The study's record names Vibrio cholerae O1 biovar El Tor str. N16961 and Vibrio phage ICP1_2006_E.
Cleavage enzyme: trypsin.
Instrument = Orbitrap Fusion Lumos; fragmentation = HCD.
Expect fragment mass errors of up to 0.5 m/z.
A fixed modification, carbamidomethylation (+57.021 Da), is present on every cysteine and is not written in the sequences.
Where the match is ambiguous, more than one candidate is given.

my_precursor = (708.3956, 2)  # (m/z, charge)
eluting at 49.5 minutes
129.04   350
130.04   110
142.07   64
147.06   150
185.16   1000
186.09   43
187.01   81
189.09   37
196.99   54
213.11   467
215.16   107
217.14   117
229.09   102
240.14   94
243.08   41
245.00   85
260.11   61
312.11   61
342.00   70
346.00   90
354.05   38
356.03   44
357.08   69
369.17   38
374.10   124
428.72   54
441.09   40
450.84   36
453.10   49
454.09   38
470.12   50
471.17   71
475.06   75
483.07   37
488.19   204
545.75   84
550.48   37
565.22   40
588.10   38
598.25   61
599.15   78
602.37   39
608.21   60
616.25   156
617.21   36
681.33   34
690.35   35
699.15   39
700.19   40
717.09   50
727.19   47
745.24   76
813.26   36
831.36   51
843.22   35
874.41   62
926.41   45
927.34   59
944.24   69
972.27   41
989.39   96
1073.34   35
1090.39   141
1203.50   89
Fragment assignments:
147.06 y1 +K
260.11 y2 +L
374.10 y3 +N
488.19 y4 +N
616.25 y5 +K
745.24 y6 +E
874.41 y7 +E
989.39 y8 +D
1090.39 y9 +T
545.75 y9++
1203.50 y10 +L
602.37 y10++
213.11 b2 +LV
129.04 y1-H2O
243.08 y2-NH3
356.03 y3-H2O
357.08 y3-NH3
470.12 y4-H2O
471.17 y4-NH3
598.25 y5-H2O
599.15 y5-NH3
972.27 y8-NH3
1073.34 y9-NH3
185.16 a2
617.21 y5 isotope
Ranked matches:
1. LVLTDEEKNNLK | 0.99
Cleavages seen: 10 of 11; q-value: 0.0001; Source protein: Cyclic GMP-AMP synthase (dncV, Q9KVG7); Stretches of unproven order: L1-V2